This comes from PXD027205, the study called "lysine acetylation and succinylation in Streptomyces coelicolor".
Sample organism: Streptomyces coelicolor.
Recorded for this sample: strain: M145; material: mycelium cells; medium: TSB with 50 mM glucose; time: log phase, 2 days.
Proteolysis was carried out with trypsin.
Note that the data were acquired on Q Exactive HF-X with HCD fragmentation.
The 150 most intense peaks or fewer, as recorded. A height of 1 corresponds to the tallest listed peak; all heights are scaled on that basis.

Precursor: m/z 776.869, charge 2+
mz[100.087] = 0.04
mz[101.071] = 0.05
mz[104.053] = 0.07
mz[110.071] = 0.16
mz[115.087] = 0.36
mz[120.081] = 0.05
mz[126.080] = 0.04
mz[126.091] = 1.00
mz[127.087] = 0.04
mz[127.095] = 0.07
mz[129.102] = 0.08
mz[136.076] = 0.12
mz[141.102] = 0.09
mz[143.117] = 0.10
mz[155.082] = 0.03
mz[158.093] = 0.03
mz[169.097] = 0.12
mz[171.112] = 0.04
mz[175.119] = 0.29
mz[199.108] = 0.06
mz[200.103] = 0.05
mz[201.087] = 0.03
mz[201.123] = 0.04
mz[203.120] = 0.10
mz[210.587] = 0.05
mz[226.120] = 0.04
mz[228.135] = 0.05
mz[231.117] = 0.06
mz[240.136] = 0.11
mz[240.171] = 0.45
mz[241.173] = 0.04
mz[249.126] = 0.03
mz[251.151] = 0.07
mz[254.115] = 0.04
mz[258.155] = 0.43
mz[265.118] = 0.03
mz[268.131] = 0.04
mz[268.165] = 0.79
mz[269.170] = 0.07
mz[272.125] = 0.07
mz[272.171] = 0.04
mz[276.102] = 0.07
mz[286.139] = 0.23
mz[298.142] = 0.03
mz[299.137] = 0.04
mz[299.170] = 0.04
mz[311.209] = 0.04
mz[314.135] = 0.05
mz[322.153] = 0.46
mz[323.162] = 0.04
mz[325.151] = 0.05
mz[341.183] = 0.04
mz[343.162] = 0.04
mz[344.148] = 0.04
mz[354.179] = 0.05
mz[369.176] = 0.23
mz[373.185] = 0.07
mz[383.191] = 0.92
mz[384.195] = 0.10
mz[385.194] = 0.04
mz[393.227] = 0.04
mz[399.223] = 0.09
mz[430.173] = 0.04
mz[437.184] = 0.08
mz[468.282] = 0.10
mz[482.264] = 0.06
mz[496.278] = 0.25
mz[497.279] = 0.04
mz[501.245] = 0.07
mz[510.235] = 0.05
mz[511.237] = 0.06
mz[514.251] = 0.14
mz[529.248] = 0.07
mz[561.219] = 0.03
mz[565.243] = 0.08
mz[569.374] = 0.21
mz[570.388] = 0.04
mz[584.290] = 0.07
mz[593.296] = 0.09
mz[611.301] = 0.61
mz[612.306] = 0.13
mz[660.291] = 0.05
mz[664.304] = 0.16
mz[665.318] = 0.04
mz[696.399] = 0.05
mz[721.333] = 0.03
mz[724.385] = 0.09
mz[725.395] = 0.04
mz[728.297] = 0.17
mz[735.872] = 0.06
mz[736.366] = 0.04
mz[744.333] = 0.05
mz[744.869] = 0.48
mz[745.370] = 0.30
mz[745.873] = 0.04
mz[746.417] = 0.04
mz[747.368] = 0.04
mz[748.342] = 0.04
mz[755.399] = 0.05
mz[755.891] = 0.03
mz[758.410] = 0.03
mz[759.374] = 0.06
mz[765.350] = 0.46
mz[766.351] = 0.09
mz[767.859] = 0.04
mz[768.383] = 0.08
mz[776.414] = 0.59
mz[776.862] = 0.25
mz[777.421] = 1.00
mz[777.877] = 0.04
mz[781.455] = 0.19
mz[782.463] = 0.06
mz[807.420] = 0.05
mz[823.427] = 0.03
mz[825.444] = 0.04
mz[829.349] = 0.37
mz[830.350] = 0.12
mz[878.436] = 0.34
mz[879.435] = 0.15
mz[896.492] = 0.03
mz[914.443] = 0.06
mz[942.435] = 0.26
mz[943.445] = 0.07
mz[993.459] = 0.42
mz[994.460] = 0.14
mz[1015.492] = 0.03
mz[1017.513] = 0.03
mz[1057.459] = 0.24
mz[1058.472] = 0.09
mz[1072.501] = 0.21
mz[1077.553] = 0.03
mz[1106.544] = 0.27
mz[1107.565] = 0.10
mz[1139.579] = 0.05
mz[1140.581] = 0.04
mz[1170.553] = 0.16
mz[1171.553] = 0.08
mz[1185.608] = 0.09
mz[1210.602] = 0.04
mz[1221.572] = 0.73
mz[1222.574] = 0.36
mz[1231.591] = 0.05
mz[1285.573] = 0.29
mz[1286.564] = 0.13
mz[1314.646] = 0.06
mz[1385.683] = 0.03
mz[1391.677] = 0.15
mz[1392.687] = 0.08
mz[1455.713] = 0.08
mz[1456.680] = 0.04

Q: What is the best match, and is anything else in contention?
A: PK(+42.01)DLDITYQDM(+15.99)R
ID confidence: very high

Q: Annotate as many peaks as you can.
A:
126.091 → K(ac)-NH3 immonium
383.191 → b3
268.165 → b2
1221.572 → y10-CH4SO
611.301 → b5
744.869 → prec-CH4SO++
322.153 → y2
765.350 → y6-CH4SO
240.171 → a2
258.155 → y2-CH4SO
993.459 → y8-CH4SO
829.349 → y6
1222.574 → y10-CH4SO 13C
878.436 → y7-CH4SO
745.370 → prec-CH4SO++ 13C
1285.573 → y10
175.119 → y1
1106.544 → y9-CH4SO
942.435 → y7
496.278 → b4
1057.459 → y8
728.297 → y5
664.304 → y5-CH4SO
1170.553 → y9
879.435 → y7-CH4SO 13C
1391.677 → y11-CH4SO
994.460 → y8-CH4SO 13C
514.251 → int. K(+42.01)DLD
612.306 → b5 13C
830.350 → y6 13C
136.076 → Y immonium
384.195 → b3 13C
468.282 → a4
143.117 → K(ac) immonium
1058.472 → y8 13C
766.351 → y6-CH4SO 13C
593.296 → b5-H2O
399.223 → int. K(+42.01)DL
724.385 → b6
1392.687 → y11-CH4SO 13C
1171.553 → y9 13C
437.184 → y3
565.243 → y4
373.185 → y3-CH4SO
269.170 → b2 13C
104.053 → M immonium
943.445 → y7 13C
127.095 → K(ac)-NH3 immonium 13C
807.420 → b7-H2O
101.071 → Q immonium
354.179 → b6-NH3++
1231.591 → b10
385.194 → b3 13C2
767.859 → prec-H2O++
825.444 → b7
745.873 → prec-CH4SO++ 13C2
497.279 → b4 13C
241.173 → a2 13C
158.093 → y1-NH3

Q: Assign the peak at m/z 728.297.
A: m/z 728.297 is y5: the last 5 residues (YQDMR), charge 1+.

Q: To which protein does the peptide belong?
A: WXG100 family type VII secretion target (SCO4509, Q9L0T5), residues 26 to 37.